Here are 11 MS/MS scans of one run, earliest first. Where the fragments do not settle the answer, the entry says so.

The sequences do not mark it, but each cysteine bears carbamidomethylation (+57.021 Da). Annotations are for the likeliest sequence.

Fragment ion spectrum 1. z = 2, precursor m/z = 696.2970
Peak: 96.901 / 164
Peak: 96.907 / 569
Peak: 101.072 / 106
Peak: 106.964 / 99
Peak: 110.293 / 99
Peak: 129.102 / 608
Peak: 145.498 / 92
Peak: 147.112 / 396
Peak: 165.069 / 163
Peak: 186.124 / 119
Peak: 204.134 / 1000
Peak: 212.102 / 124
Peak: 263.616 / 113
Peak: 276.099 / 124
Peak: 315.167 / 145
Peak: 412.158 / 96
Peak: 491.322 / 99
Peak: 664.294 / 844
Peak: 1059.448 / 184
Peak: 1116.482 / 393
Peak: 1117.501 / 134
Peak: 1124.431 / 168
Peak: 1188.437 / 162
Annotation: no ion series assigned
Call: unknown
Measured neutral mass: 1390.579 Da

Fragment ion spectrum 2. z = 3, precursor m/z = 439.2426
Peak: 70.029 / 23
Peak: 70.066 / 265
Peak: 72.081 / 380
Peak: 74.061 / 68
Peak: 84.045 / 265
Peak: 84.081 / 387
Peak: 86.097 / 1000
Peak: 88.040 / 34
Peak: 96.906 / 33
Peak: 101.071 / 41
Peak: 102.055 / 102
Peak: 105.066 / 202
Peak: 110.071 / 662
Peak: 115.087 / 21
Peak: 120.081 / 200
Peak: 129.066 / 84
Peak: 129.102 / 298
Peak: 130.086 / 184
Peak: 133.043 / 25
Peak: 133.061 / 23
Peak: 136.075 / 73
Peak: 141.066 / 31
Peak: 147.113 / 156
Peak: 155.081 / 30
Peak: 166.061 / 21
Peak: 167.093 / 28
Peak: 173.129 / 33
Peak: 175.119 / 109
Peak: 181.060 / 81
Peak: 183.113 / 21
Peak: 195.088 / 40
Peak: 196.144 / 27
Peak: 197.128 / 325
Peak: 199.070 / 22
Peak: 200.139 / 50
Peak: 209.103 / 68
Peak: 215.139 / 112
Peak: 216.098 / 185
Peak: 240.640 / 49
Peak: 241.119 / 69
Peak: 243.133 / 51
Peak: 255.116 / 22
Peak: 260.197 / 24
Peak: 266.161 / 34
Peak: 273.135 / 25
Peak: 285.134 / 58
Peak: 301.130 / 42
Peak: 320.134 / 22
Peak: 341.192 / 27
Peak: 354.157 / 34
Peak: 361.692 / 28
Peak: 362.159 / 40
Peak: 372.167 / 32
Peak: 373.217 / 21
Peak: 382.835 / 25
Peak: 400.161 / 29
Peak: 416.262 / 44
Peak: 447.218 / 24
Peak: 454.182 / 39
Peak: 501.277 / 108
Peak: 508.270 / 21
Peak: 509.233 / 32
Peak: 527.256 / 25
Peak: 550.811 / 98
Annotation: no ion series assigned
Call: no peptide assigned
Measured neutral mass: 1314.706 Da

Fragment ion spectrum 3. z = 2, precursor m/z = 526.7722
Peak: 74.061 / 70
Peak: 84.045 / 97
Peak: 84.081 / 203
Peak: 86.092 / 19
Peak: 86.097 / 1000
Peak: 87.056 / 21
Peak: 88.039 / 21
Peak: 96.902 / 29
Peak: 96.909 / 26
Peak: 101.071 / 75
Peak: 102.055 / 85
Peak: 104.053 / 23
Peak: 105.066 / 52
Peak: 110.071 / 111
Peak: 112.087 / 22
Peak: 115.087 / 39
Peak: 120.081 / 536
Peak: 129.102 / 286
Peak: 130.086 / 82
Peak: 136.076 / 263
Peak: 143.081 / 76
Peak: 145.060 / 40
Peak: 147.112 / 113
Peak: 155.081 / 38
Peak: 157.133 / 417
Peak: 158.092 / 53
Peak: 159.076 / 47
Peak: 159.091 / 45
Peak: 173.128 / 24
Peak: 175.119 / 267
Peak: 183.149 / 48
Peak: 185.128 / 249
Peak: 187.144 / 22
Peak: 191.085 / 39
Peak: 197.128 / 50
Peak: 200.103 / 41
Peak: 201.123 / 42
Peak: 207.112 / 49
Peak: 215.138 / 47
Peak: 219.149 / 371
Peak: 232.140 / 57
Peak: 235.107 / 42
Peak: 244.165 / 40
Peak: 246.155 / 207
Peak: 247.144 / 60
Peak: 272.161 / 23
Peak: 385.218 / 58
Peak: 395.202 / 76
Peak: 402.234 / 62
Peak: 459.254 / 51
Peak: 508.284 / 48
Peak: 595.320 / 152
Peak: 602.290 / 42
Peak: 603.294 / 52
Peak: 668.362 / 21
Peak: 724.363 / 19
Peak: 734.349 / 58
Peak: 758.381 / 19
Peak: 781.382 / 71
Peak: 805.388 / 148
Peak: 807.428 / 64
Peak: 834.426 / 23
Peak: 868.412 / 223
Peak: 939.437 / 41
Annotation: 147.112 = y1 +K, 781.382 = y6, 868.412 = y7 +S, 939.437 = y8 +A, 185.128 = b2 +LA, 272.161 = b3 +S, 805.388 = b7, 129.102 = y1-18, 130.086 = y1-17, 157.133 = a2, 244.165 = a3, 159.076 = internal AS, 74.061 = imm. T, 84.081 = imm. K-17, 86.097 = imm. L/I, 88.039 = imm. D, 112.087 = imm. R-17, 120.081 = imm. F
Call: LASDDFRTK (0.50)
Measured neutral mass: 1051.530 Da

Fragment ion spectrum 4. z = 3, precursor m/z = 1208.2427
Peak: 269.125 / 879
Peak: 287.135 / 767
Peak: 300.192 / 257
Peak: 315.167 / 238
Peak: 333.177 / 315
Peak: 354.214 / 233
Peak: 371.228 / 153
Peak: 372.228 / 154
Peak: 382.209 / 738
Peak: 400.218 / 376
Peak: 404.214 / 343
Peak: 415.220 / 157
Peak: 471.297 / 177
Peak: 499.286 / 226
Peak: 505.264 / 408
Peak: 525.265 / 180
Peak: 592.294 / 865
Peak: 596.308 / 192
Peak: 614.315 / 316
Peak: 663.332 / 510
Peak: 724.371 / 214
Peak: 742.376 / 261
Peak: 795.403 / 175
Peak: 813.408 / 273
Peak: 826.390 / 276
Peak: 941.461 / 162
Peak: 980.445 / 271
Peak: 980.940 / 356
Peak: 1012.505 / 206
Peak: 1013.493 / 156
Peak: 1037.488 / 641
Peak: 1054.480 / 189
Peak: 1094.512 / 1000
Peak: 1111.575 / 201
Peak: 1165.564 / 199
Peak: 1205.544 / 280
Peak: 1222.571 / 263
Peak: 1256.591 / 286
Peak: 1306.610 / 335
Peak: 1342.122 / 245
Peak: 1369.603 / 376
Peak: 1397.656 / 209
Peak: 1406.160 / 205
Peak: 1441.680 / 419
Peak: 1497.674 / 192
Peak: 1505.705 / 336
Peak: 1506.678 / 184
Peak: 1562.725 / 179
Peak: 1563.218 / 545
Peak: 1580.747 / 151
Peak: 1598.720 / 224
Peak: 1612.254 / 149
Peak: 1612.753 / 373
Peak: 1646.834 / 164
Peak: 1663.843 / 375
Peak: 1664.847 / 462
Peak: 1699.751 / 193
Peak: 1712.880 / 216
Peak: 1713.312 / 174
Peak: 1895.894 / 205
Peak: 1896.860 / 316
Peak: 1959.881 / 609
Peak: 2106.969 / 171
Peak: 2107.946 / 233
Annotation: 333.177 = y3 +EGK, 404.214 = y4 +A, 505.264 = y5 +T, 592.294 = y6 +S, 663.332 = y7 +A, 826.390 = y8 +Y, 1037.488 = y10 +PN, 1094.512 = y11 +G, 1222.571 = y12 +Q, 1397.656 = y25^2+, 315.167 = y3-18, 1205.544 = y12-17, 1256.591 = b23-17^2+, 269.125 = internal GPN, 300.192 = internal SLV, 415.220 = internal SLVD
Call: SQSLVDGAAQAVYNKFPYTTQMQGPNYASTAEGK (0.90)
Modified residues: none
Precursor error: +0.5 ppm
Backbone bonds with an ion: 10 of 33
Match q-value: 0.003
Measured neutral mass: 3621.706 Da

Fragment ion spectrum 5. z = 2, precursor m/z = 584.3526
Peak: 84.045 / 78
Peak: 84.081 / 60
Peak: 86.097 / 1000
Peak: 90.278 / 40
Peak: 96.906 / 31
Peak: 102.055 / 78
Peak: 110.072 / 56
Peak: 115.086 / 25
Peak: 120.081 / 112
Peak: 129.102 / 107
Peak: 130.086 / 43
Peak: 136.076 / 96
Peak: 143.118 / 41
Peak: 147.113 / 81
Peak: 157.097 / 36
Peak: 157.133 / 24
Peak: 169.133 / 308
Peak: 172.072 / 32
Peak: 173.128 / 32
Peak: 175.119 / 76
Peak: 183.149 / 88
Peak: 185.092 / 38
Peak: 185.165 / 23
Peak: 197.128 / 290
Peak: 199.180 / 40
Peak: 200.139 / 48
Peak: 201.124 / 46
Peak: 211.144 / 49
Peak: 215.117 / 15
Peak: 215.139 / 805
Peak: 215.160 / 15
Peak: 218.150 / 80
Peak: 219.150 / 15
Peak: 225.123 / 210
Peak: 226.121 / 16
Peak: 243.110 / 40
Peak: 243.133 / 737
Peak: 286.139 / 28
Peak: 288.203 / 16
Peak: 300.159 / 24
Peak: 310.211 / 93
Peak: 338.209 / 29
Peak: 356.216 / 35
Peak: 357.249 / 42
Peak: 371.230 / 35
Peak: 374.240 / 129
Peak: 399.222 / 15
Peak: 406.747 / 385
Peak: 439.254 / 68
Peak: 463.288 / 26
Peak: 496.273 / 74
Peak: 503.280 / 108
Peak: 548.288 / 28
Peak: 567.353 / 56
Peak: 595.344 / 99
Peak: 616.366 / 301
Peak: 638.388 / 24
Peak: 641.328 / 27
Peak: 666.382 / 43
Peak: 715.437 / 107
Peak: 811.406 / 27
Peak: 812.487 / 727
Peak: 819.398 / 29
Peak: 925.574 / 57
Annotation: no ion series assigned
Call: no confident match
Measured neutral mass: 1166.691 Da

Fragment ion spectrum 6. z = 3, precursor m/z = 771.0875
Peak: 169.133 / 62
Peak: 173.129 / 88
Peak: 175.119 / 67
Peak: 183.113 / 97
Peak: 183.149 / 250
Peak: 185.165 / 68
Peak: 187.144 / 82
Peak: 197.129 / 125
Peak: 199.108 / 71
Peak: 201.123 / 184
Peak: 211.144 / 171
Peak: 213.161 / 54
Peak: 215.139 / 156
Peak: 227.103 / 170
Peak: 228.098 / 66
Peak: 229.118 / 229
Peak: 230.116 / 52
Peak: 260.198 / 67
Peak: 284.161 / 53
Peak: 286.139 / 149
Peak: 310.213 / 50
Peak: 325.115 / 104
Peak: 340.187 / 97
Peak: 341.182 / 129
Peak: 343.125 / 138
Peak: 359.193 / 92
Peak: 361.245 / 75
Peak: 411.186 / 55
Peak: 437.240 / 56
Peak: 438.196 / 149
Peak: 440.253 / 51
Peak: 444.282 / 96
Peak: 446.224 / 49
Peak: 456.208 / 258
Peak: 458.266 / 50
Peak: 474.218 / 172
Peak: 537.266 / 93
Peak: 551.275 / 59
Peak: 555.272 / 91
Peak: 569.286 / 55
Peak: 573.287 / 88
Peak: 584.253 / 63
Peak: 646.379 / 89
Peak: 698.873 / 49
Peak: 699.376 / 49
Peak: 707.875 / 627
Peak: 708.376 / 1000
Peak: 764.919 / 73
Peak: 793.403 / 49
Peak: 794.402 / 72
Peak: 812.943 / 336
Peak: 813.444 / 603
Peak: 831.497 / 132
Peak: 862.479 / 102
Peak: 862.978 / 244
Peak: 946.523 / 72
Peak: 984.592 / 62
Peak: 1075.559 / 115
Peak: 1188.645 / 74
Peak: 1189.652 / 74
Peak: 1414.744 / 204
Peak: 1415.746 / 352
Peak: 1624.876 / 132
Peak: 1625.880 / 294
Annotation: no ion series assigned
Call: no peptide assigned
Measured neutral mass: 2310.241 Da

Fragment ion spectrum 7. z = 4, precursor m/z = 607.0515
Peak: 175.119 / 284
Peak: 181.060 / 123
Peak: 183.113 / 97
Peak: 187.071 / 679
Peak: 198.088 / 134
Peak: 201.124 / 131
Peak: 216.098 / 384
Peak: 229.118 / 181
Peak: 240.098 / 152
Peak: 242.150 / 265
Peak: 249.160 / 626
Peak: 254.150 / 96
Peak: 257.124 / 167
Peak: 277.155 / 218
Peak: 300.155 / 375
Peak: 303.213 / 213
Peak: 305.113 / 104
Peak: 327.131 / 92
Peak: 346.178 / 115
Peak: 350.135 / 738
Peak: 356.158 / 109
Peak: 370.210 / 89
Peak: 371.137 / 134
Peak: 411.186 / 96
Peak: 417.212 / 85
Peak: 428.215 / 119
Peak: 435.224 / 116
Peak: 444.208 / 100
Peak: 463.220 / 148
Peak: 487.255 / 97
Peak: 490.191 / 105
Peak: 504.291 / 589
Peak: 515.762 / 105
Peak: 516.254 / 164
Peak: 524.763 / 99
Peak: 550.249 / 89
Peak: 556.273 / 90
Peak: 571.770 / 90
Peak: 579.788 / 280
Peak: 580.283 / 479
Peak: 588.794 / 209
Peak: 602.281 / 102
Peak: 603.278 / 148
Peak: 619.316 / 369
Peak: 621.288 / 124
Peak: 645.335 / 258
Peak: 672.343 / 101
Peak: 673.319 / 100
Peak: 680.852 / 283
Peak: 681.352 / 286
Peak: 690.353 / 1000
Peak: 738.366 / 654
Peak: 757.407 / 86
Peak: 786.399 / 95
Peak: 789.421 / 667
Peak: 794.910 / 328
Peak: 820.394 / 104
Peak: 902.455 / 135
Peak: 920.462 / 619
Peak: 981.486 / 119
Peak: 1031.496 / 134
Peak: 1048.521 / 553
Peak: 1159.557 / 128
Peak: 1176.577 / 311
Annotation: no ion series assigned
Call: unassigned
Measured neutral mass: 2424.177 Da
Some peaks fit a peptide that may have been co-isolated: GEYLSASQLDALQQMVADSNKR [z=4] - 175.119 = y1, 187.071 = b2, 303.213 = y2, 350.135 = b3, 463.220 = b4, 504.291 = y4, 550.249 = b5, 619.316 = y5, 621.288 = b6, 690.353 = y6, 789.421 = y7, 920.462 = y8, 1048.521 = y9, 1176.577 = y10

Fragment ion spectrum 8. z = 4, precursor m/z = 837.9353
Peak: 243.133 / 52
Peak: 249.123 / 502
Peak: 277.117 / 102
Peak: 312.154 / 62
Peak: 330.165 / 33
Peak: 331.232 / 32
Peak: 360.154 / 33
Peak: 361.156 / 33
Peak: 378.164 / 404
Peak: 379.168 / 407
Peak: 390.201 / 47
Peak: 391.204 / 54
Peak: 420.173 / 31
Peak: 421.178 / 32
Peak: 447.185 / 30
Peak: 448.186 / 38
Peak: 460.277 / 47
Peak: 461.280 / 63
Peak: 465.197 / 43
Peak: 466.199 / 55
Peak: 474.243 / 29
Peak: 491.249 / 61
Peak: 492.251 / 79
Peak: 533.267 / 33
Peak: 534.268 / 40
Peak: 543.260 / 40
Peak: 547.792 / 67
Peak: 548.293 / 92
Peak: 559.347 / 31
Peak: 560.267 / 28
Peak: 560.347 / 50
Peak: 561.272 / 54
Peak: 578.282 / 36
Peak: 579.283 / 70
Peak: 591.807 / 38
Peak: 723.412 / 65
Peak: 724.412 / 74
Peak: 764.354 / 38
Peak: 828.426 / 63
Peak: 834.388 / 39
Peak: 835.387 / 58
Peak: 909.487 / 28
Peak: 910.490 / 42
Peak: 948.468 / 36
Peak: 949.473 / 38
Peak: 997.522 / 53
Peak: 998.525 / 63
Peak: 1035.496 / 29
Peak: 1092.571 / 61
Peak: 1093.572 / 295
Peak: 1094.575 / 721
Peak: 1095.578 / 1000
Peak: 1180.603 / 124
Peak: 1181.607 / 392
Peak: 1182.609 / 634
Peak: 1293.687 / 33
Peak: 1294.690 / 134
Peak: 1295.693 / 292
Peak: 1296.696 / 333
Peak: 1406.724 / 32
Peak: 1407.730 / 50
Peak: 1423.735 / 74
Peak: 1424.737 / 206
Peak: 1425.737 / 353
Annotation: no ion series assigned
Call: unidentified
Measured neutral mass: 3347.712 Da

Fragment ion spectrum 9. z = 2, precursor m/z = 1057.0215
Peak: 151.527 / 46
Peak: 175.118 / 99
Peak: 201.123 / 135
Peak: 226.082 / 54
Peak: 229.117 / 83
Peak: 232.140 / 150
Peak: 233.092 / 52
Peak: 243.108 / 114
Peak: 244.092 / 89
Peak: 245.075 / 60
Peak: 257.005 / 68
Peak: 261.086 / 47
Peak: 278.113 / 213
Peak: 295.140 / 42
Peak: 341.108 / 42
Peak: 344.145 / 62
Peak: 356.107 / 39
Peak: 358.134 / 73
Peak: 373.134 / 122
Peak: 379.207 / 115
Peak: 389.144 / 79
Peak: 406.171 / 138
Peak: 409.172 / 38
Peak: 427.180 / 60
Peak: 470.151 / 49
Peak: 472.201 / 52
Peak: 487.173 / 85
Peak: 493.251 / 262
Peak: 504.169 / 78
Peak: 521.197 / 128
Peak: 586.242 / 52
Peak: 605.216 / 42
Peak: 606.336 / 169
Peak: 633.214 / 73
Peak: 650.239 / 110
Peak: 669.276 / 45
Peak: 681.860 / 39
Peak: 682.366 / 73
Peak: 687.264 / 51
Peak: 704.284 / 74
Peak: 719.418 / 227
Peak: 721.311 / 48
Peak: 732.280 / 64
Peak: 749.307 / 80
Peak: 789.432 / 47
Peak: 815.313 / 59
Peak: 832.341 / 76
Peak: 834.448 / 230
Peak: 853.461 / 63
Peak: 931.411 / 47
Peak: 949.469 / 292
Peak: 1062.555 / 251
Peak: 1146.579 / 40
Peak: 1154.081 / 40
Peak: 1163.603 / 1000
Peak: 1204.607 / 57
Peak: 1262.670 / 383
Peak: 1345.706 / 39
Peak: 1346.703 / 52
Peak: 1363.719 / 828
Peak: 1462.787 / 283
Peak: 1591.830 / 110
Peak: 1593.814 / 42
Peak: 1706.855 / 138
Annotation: no ion series assigned
Call: unidentified
Measured neutral mass: 2112.028 Da

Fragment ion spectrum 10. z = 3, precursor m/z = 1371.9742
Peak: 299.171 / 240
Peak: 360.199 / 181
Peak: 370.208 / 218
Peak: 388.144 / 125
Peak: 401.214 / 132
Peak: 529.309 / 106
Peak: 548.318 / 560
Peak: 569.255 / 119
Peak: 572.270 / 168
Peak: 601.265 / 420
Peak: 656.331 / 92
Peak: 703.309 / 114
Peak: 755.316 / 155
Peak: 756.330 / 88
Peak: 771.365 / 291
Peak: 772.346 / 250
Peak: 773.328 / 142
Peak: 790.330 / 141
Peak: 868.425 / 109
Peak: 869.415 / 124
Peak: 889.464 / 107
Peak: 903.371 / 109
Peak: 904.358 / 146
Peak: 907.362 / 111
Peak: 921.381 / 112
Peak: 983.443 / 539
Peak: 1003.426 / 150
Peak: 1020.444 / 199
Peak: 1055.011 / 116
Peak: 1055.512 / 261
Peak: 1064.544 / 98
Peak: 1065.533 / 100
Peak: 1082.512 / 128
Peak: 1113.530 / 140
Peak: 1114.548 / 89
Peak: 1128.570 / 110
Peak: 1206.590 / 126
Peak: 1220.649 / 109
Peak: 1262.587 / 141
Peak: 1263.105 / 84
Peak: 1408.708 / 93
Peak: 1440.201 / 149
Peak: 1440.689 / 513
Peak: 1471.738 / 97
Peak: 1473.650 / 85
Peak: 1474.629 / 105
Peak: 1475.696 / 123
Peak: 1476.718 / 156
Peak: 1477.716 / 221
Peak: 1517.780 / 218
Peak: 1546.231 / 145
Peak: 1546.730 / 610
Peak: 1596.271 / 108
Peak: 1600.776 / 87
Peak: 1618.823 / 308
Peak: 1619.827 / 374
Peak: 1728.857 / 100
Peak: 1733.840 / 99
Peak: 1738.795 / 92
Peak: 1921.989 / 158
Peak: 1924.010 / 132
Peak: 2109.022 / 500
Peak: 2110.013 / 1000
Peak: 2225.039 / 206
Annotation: no ion series assigned
Call: unidentified
Measured neutral mass: 4112.901 Da

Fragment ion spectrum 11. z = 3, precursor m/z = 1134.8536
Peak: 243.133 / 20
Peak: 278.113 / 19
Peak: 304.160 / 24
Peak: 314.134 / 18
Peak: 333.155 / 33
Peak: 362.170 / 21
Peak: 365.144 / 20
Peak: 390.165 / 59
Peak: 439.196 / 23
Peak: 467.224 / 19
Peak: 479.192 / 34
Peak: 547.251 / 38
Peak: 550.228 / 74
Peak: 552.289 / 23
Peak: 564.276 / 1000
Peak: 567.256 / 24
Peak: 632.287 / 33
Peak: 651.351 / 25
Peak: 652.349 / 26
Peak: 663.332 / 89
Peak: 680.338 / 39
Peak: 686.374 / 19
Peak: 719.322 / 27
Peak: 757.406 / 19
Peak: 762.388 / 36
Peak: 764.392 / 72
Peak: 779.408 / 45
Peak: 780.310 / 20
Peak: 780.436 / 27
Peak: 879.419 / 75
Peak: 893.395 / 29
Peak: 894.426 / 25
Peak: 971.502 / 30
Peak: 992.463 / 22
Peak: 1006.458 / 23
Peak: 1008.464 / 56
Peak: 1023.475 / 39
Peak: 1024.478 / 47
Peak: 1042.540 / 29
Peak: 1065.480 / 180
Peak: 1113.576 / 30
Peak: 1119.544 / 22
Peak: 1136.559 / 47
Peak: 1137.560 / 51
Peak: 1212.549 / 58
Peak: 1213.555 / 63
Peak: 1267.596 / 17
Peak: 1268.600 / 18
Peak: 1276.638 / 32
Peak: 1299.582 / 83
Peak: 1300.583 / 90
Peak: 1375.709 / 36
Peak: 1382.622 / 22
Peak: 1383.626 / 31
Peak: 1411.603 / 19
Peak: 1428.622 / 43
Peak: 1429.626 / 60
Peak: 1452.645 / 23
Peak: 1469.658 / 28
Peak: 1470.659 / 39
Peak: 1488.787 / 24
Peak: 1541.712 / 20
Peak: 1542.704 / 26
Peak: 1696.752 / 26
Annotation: no ion series assigned
Call: unidentified
Measured neutral mass: 3401.539 Da

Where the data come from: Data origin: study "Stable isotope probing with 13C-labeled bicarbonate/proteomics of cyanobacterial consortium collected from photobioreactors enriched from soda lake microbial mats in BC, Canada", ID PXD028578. Cell pellets lysed in SDT buffer with bead beating and heating; FASP tryptic digestion; nanoLC on 50 cm PepMap C18 column, 260 min gradient, Q Exactive Plus Orbitrap; 13C/12C of peptides by Calis-p. Proteins were cut into peptides with trypsin. Fragment ions were generated by HCD.